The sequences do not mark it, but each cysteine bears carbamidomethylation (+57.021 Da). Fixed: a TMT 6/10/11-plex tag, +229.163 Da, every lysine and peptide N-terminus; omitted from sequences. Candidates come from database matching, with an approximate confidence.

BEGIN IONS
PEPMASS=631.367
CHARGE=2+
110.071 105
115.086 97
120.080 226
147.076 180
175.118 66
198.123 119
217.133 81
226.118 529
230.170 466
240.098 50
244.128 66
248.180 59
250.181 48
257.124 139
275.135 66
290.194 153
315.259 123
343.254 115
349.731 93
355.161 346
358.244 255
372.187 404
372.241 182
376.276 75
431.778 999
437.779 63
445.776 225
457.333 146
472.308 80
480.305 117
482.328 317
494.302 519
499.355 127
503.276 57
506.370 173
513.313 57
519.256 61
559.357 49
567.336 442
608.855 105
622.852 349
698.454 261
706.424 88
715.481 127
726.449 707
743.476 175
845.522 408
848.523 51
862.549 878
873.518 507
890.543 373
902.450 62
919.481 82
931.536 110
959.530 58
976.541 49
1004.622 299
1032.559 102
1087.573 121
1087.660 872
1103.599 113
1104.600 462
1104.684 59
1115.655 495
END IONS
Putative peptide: IRPFFPQQ
Probability correct: 0.99
Modified residues: only the fixed ones
Matched intensity: 56%
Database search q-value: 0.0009
Protein match: Fibrinogen beta chain (Fgb, Q8K0E8)
Position in protein: 474-481
Taxon: Mus musculus
Precursor neutral mass: 1260.719 Da
Annotated peaks:
  862.549 a5
  1087.660 a7
  726.449 b4-NH3
  494.302 b6 2+
  873.518 b5-NH3
  1115.655 b7
  230.170 intact tag
  372.187 y3
  890.543 b5
  622.852 prec-NH3 2+
  355.161 y3-NH3
  482.328 b2-NH3
  120.080 F immonium
  445.776 b5 2+
  372.241 b4 2+
  147.076 y1
  743.476 b4
  257.124 y2-H2O
  715.481 a4
  499.355 b2
  315.259 a1
  343.254 b1
  919.481 y7
  275.135 y2
  902.450 y7-NH3
  519.256 y4

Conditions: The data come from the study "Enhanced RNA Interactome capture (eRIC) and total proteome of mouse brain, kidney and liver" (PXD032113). Sample origin: Mus musculus. The peptides result from digestion with trypsin. Instrument = Orbitrap Fusion Lumos.